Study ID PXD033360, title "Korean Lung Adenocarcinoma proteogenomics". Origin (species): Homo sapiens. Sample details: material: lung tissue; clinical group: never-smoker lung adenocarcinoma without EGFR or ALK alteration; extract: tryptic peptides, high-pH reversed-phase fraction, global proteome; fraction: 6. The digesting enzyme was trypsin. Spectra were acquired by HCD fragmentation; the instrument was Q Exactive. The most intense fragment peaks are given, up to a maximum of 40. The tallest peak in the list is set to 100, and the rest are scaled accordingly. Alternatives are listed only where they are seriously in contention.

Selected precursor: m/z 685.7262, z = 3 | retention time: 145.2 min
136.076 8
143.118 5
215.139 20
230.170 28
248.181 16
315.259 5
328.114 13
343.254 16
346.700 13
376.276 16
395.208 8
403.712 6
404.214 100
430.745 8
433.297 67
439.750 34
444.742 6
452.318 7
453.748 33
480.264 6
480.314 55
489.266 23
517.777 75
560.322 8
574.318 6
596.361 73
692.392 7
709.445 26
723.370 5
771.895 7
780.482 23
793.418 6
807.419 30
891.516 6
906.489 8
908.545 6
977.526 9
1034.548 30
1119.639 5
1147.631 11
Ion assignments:
y1 +K[TMT6plex]: 376.276
y2 +G: 433.297
y3 +Y: 596.361
y4 +L: 709.445
y5 +A: 780.482
y6 +Q: 908.545
b1 +[TMT6plex]-L: 343.254
b2 +H: 480.314
b4 +PD: 692.392
b4++: 346.700
b5 +D: 807.419
b5++: 404.214
b6 +V: 906.489
b6++: 453.748
b7 +A: 977.526
b7++: 489.266
b8 +G: 1034.548
b8++: 517.777
b9 +I: 1147.631
b9++: 574.318
y6-NH3: 891.516
b5-H2O++: 395.208
b6-H2O++: 444.742
b7-H2O++: 480.264
a1: 315.259
a2: 452.318
a9: 1119.639
int. PDD: 328.114
imm(Y): 136.076
whole tag: 230.170
Best candidate: [TMT6plex]-LHPDDVAGIQALYGK[TMT6plex] (prob. 99%)
Formula: C88[13C]8H153N21[15N]2O26
Intensity explained: 86%
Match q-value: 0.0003
Species: Homo sapiens
Order not shown by the fragments: P3-D4